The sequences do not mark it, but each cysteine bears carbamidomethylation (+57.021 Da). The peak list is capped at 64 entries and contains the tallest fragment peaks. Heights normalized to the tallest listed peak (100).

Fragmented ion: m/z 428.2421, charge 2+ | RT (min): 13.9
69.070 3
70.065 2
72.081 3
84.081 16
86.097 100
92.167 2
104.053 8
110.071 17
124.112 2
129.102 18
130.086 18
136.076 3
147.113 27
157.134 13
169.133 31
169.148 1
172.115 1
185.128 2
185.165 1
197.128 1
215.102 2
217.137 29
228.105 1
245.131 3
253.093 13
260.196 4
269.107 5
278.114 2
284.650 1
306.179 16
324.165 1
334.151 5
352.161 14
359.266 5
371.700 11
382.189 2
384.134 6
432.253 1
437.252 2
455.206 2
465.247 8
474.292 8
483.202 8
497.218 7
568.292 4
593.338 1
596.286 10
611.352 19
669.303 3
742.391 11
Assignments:
ion	m/z
y1 +K	147.11
y2 +I	260.20
y3 +V	359.27
y4 +D	474.29
y5 +H	611.35
y5++	306.18
y6 +M	742.39
y6++	371.70
b2 +IM	245.13
b3 +H	382.19
b4 +D	497.22
b5 +V	596.29
y1-H2O	129.10
y1-NH3	130.09
y5-H2O	593.34
a2	217.14
a5	568.29
internal-DV	215.10
internal-HD	253.09
internal-MH	269.11
internal-HDV	352.16
internal-MHD	384.13
internal-HDVI	465.25
internal-MHDV	483.20
immonium V	72.08
immonium K-NH3	84.08
immonium L/I	86.10
immonium M	104.05
immonium H	110.07
First choice: IMHDVIK
Probability correct: 0.99
Modifications: none; Formula: C38H66N10O10S; Theoretical neutral mass: 854.4684 Da; Share of listed intensity explained: 83%; Bonds covered: 6 of 6; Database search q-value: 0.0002; Source protein: Syntaxin-binding protein 1 (Stxbp1, O08599); Position in protein: 14-20; Taxon: Mus musculus; Precursor neutral mass: 854.470 Da; Order not shown by the fragments: none

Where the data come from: The sample material stems from Mus musculus. Conditions of this sample: material: brain tryptic digest; dose: 500 ng peptide injected. Digestion: trypsin. Which instrument and fragmentation? Q Exactive and HCD.